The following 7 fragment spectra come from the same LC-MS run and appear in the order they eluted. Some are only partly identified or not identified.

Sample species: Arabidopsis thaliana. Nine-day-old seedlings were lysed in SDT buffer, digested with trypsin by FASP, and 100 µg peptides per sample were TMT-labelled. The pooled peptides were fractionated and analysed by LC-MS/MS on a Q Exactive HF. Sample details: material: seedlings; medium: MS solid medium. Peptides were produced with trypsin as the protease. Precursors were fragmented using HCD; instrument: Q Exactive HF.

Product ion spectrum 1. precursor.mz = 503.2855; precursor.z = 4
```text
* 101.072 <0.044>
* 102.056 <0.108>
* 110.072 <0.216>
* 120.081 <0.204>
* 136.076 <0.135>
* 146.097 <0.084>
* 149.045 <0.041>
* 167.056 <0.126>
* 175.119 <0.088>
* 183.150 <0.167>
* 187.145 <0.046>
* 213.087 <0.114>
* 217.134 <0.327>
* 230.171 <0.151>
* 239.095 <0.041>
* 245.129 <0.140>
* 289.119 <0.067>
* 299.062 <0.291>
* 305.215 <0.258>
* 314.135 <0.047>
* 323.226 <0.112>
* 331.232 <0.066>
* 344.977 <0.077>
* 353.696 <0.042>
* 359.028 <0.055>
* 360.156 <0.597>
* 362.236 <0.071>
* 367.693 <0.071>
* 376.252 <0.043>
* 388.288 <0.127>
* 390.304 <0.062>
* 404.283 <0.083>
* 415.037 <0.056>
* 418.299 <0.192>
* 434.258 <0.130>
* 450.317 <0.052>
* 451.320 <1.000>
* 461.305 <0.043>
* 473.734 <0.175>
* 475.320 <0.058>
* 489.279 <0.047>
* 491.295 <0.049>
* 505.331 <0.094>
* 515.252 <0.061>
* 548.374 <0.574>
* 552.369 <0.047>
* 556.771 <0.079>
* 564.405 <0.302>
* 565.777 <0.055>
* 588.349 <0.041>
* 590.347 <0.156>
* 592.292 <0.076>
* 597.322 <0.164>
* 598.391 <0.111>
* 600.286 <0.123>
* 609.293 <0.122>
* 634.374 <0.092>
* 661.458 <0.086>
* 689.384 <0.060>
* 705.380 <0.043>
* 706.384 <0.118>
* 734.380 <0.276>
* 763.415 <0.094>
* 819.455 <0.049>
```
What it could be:
- (tmtpro)-EYHPDTTSLPLK(tmtpro) isolated at M+1 [99%]
Monoisotopic mass: 2008.1126 Da
Intensity explained: 39%
Bond coverage: 7 of 11
Precursor neutral mass: 2009.113 Da (M+1 peak)
Ion assignments: y1 451.320; y2 564.405; b3 734.380; intact tag 305.215; imm. H 110.072; b5++ 473.734; b2 597.322; imm. Y 136.076; b1 434.258; b8-H2O++ 609.293; a3 706.384; imm. E 102.056; y3 661.458; b3++ 367.693; y3++ 331.232; b6-H2O++ 515.252; b7-H2O++ 565.777; PDT internal 314.135

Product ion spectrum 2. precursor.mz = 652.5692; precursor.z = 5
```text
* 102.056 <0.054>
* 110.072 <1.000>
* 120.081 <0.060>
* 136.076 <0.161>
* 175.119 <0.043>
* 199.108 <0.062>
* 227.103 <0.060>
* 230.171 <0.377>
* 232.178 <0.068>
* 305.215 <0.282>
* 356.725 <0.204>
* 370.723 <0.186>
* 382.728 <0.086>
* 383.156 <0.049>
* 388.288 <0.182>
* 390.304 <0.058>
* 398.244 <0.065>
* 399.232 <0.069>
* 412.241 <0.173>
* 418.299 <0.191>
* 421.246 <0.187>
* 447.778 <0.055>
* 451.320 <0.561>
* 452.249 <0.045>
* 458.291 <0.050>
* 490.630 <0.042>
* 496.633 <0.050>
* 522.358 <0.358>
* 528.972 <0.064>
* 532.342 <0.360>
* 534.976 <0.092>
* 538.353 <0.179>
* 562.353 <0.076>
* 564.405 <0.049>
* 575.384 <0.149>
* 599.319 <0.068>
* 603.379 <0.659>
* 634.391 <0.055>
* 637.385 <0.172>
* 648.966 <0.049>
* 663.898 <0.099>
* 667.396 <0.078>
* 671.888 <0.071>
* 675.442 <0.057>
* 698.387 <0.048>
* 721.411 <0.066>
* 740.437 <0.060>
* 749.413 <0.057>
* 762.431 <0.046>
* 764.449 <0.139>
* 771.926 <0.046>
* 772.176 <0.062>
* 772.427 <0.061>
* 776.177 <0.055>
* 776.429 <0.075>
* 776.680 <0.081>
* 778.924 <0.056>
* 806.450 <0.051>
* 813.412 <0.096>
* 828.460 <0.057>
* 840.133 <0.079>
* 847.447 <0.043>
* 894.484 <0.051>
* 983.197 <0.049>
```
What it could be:
- (tmtpro)-INAHTVK(tmtpro)DDVDDK(tmtpro)EQDAK(tmtpro) isolated at M+1 [99%]
Monoisotopic mass: 3256.8046 Da
Intensity explained: 63%
Bond coverage: 15 of 17
Precursor neutral mass: 3257.810 Da (M+1 peak)
Ion assignments: imm. H 110.072; b3 603.379; y1 451.320; b2 532.342; y2 522.358; intact tag 305.215; b1 418.299; b5++ 421.246; b4++ 370.723; b5-H2O++ 412.241; y3 637.385; a3 575.384; y6++ 663.898; b9+++ 534.976; y14+++ 840.133; K(tmtpro)E internal 562.353; y7++ 721.411; b4 740.437; a1 390.304; y9++ 828.460; y8++ 778.924; imm. E 102.056; y13+++ 806.450; y5 894.484; b7+++ 458.291; b8+++ 496.633; precursor-NH3^5 648.966; VK(tmtpro)DD internal 762.431

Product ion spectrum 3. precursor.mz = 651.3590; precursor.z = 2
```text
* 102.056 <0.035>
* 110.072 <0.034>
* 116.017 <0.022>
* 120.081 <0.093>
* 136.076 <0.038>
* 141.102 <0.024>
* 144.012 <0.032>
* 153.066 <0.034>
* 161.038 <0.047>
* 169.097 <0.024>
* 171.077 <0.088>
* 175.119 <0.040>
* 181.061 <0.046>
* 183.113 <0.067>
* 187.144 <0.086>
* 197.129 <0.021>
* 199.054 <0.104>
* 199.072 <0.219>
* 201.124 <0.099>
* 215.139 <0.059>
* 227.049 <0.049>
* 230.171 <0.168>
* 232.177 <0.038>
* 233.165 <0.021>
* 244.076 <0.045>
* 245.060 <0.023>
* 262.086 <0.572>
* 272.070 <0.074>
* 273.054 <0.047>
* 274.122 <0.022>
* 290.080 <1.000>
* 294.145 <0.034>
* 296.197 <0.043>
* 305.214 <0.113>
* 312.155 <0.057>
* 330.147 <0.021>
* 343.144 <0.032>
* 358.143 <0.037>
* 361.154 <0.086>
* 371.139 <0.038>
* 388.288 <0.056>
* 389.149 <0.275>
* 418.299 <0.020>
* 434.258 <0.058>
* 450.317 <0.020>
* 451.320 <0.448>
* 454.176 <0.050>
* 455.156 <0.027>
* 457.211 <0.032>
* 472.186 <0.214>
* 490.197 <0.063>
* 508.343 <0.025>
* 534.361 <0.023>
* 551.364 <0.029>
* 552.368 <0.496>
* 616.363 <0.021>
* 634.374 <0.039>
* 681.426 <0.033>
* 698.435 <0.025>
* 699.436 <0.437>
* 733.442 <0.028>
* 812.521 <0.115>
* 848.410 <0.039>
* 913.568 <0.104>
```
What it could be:
- C(cam)EVTLFTK(tmtpro) [99%]
Monoisotopic mass: 1300.7022 Da
Precursor mass error: +1.0 ppm
Intensity explained: 71%
Bond coverage: 6 of 7
Precursor neutral mass: 1300.703 Da
Ion assignments: b2 290.080; a2 262.086; y2 552.368; y1 451.320; y3 699.436; b3 389.149; b4-H2O 472.186; y4 812.521; intact tag 305.214; y5 913.568; VT internal 201.124; imm. F 120.081; a3 361.154; TL-CO internal 187.144; b2-H2O 272.070; VT-H2O internal 183.113; b4 490.197; TL internal 215.139; b3-H2O 371.139; imm. E 102.056; y3-H2O 681.426; y2-H2O 534.361; TL-H2O internal 197.129

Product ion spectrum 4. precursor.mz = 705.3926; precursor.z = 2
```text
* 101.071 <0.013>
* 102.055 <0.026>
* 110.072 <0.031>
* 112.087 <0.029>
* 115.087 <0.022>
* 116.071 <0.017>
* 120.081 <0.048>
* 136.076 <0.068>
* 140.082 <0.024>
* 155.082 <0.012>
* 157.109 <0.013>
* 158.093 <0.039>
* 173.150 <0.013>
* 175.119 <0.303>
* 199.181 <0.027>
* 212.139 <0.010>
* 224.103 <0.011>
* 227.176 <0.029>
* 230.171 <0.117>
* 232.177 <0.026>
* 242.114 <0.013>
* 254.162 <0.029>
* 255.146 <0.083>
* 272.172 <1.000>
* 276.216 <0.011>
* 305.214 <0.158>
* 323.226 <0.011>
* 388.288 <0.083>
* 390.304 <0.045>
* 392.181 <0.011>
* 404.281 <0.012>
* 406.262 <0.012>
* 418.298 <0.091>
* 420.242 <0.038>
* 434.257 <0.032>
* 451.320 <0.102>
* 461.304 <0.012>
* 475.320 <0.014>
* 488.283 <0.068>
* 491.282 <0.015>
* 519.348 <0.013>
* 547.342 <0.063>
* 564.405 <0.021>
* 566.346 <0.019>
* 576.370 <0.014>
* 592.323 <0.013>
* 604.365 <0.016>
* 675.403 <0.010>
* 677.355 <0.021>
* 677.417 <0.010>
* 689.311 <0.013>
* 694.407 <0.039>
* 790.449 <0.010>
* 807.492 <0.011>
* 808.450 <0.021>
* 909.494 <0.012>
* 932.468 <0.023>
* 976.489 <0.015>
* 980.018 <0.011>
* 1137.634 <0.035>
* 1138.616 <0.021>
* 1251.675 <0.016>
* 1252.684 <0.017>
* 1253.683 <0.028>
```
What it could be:
- (tmtpro)-IEFNTLDPR isolated at M+1 [99%]
Monoisotopic mass: 1407.7683 Da
Intensity explained: 63%
Bond coverage: 7 of 8
Precursor neutral mass: 1408.771 Da (M+1 peak)
Ion assignments: y2 272.172; y1 175.119; intact tag 305.214; b1 418.298; y2-NH3 255.146; b2 547.342; imm. F 120.081; a1 390.304; y1-NH3 158.093; b3 694.407; y2-H2O 254.162; imm. R-NH3 112.087; imm. E 102.055; b4 808.450; a2 519.348; y1-H2O 157.109; b5 909.494; b4-H2O 790.449

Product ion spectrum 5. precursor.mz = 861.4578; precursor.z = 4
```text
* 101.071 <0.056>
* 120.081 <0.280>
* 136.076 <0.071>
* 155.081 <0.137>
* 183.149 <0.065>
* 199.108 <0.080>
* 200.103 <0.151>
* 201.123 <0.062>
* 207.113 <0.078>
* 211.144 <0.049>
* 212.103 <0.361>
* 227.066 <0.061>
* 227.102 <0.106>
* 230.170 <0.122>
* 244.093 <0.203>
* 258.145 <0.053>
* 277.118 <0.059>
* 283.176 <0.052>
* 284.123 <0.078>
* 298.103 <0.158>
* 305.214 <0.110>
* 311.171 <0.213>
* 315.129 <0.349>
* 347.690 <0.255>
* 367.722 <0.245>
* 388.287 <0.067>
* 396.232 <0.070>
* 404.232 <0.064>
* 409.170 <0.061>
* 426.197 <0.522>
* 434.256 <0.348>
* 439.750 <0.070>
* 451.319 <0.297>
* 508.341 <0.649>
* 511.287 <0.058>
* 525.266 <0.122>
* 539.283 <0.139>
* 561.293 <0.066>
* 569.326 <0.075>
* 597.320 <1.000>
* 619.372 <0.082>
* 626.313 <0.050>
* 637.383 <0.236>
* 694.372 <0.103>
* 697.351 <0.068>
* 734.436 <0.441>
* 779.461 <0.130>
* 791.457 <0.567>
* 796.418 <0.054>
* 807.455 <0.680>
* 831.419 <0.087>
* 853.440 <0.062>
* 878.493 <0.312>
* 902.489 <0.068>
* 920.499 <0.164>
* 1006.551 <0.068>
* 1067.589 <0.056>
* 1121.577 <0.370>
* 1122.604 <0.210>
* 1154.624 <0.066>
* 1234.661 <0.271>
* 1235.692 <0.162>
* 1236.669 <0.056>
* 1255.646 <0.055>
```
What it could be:
- (tmtpro)-EYPIAQDLPNVDISAVGVTSFEGPEGK(tmtpro) isolated at M+2 [80%]
- (tmtpro)-EYPIAQDLPN(deam)VDISAVGVTSFEGPEGK(tmtpro) isolated at M+1 [15%]
Precursor neutral mass: 3441.802 Da (M+2 peak)
Ion assignments (best match): b2 597.320; b4 807.455; y2 508.341; y5 791.457; PNVD internal 426.197; y4 734.436; b7 1121.577; PN internal 212.103; AQD internal 315.129; b1 434.256; b5 878.493; y1 451.319; imm. F 120.081; b8 1234.661; y4++ 367.722; y3 637.383; PNV internal 311.171; QD internal 244.093; y6 920.499; AQ internal 200.103; PNVDI internal 539.283; GP internal 155.081; a4 779.461; PIAQD internal 525.266; intact tag 305.214; PE internal 227.102; b3 694.372; y3-H2O 619.372; PE-CO internal 199.108; EGP internal 284.123; a2 569.326; imm. Y 136.076; y5++ 396.232; y6-H2O 902.489; b6 1006.551; PI-CO internal 183.149; IS internal 201.123; FE internal 277.118; imm. Q 101.071; y9 1255.646; SAV internal 258.145; PNVDIS internal 626.313; PI internal 211.144

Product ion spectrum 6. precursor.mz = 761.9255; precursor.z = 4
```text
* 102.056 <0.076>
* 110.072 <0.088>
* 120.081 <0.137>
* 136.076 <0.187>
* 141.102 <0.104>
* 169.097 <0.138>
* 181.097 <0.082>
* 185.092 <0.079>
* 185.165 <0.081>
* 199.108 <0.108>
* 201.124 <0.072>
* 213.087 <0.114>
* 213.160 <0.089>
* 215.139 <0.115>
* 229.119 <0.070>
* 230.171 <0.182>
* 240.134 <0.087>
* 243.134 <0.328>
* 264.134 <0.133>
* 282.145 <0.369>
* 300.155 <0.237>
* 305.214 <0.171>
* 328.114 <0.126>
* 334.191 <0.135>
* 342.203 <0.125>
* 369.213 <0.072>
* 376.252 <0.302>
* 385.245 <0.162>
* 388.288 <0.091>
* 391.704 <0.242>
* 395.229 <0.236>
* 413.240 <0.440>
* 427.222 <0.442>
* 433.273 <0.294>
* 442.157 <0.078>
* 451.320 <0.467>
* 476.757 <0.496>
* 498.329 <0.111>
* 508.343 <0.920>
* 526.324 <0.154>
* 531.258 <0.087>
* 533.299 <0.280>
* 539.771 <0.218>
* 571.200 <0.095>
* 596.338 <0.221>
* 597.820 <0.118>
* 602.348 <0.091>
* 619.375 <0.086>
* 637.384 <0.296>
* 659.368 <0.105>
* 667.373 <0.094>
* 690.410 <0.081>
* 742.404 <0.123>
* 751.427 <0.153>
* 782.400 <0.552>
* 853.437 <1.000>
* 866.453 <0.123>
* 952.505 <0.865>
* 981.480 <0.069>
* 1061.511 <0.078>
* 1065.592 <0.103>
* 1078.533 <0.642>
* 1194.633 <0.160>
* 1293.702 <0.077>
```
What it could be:
- (tmtpro)-APEGTPAAGGMLVVIVHSAEDVEGK(tmtpro) isolated at M+2 [85%]
Monoisotopic mass: 3041.6353 Da
Intensity explained: 21%
Bond coverage: 6 of 24
Precursor neutral mass: 3043.673 Da (M+2 peak)
Ion assignments: y2 508.343; y1 451.320; b1 376.252; y3 637.384; intact tag 305.214; b22-H2O++ 1194.633; b5-H2O 742.404; b4 659.368; b3 602.348; imm. H 110.072; y3-H2O 619.375; imm. E 102.056

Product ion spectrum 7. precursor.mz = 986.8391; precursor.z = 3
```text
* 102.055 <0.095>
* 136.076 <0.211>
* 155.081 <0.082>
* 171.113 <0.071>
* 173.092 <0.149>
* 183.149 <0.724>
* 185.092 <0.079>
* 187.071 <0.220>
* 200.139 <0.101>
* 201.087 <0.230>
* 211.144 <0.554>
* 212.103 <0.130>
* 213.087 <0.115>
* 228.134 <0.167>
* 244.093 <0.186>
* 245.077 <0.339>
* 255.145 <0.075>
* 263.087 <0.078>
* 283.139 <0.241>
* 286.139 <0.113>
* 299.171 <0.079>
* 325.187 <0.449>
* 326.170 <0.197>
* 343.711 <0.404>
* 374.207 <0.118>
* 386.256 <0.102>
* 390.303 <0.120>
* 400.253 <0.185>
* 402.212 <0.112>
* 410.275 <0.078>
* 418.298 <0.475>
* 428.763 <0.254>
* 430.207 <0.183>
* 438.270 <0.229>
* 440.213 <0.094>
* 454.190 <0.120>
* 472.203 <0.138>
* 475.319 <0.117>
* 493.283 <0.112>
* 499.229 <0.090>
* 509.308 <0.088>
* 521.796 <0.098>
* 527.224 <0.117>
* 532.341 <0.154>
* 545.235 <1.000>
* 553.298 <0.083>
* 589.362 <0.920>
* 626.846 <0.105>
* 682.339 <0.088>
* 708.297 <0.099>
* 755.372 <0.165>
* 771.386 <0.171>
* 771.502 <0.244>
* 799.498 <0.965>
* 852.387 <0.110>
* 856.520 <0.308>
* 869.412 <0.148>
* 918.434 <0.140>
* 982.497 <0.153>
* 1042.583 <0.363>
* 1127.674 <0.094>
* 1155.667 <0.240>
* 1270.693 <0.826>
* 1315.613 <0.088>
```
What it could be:
- (tmtpro)-IGGGPLGEGLDPLYPGGAFDPLNLAED [90%]
Monoisotopic mass: 2957.4983 Da
Precursor mass error: -1.0 ppm
Intensity explained: 62%
Bond coverage: 12 of 26
Precursor neutral mass: 2957.495 Da
Ion assignments: PGGAFD internal 545.235; b6 799.498; b4 589.362; b11 1270.693; b1 418.298; PLN internal 325.187; b9 1042.583; y2-H2O 245.077; b7 856.520; a6 771.502; PGGA internal 283.139; b10 1155.667; PLNL internal 438.270; imm. Y 136.076; LDP internal 326.170; GEG internal 244.093; PGGAF internal 430.207; y7 771.386; b3 532.341; GGP internal 212.103; a1 390.303; PLY internal 374.207; b2 475.319; GLD internal 286.139; imm. E 102.055; DPLN internal 440.213; a10 1127.674; PLNLA internal 509.308; y13 1315.613; NLA internal 299.171; y2 263.087